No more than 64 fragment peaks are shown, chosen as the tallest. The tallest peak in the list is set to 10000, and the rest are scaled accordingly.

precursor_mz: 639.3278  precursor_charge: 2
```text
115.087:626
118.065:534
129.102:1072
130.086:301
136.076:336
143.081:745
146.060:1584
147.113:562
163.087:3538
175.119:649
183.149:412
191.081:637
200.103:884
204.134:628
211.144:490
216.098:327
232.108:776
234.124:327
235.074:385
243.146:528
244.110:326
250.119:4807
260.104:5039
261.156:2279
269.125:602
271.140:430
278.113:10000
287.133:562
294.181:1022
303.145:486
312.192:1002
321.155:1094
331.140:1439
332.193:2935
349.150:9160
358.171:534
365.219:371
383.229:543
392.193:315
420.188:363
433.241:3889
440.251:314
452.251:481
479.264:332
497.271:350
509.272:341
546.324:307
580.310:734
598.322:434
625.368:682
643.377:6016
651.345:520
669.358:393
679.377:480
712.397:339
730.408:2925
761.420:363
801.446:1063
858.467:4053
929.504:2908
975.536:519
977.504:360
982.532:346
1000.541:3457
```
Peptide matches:
* SW(kyn)AAGASPLTAGGK (fairly high)
Mods: oxidation to kynurenine on W2
Molecular formula: C55H88N16O19
Matched intensity: 82%
Cleavages seen: 12 of 13
Protein's organism: Spodoptera frugiperda
Precursor neutral mass: 1276.641 Da
Residues the ladder does not order: S1-W2
Peak labels: 278.113 is b2+, 349.150 is b3+, 643.377 is y7+, 260.104 is b2-H2O+, 250.119 is a2+, 858.467 is y10+, 433.241 is y5+, 1000.541 is y12+, 332.193 is y4+, 730.408 is y8+, 929.504 is y11+, 261.156 is y3+, 331.140 is b3-H2O+, 321.155 is a3+, 129.102 is y1-H2O+, 801.446 is y9+, 294.181 is internal-PLT-H2O, 312.192 is internal-PLT, 200.103 is internal-AAG, 143.081 is internal-AA, 625.368 is y7-H2O+, 204.134 is y2+, 115.087 is internal-AA-CO, 287.133 is internal-AGAS, 147.113 is y1+, 383.229 is internal-PLTA, 243.146 is y3-H2O+, 211.144 is internal-PL, 271.140 is internal-AAGA, 183.149 is internal-PL-CO, 420.188 is b4+, 497.271 is internal-PLTAGG, 982.532 is y12-H2O+, 712.397 is y8-H2O+, 216.098 is internal-GAS, 392.193 is a4+, 440.251 is internal-PLTAG, 546.324 is y6+, 130.086 is y1-NH3+

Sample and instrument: Species listed for the study: Spodoptera frugiperda and Trichoplusia ni. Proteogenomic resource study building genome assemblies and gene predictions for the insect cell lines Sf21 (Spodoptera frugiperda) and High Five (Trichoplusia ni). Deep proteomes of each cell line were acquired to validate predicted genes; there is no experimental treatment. Experimental condition: strain: Sf21; material: cells; extract: tryptic peptides, high pH reversed-phase prefractionated; method: MaxQuant Andromeda peak list, HCD FTMS. Enzymatic digestion was performed using trypsin. The peak lists were processed by MaxQuant, which moves fragments of known charge to their 1+ m/z.